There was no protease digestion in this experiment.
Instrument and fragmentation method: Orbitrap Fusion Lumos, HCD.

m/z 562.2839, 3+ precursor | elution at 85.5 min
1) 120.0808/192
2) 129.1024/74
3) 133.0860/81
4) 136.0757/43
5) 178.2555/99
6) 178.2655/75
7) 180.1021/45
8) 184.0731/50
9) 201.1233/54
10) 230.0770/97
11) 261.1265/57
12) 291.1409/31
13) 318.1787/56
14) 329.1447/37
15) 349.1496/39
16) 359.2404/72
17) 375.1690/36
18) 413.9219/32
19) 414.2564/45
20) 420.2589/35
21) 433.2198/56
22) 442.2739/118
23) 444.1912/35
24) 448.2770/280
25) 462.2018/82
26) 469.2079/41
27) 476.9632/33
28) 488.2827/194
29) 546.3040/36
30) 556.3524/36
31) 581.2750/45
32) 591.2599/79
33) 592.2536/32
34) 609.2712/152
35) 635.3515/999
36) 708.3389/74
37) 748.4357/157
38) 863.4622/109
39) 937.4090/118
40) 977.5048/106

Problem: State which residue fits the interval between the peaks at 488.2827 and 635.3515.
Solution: Peak-to-peak difference 147.0688; matches phenylalanine (F), residue mass 147.0684.

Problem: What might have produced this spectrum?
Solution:
  IM(ox)NSFVNDIFERIA, probability 0.99

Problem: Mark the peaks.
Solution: 359.2404 [y3]; 488.2827 [y4]; 635.3515 [y5]; 318.1787 [y5^2]; 748.4357 [y6]; 863.4622 [y7]; 977.5048 [y8]; 261.1265 [b2]; 375.1690 [b3]; 462.2018 [b4]; 609.2712 [b5]; 708.3389 [b6]; 937.4090 [b8]; 444.1912 [b4-H2O]; 591.2599 [b5-H2O]; 581.2750 [a5]; 230.0770 [internal-ND]; 329.1447 [internal-VND]; 349.1496 [internal-NSF]; 433.2198 [internal-FER]; 546.3040 [internal-IFER]; 120.0808 [immonium F]

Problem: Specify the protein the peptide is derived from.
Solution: Histone H2B type 3-B (H2BC26, Q8N257), residues 62 to 75; the same sequence is also encoded elsewhere (other genes: 13).

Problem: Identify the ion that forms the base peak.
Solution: The peak at m/z 635.3515 is the ion y5, which here means the last 5 residues (FERIA), charge 1+.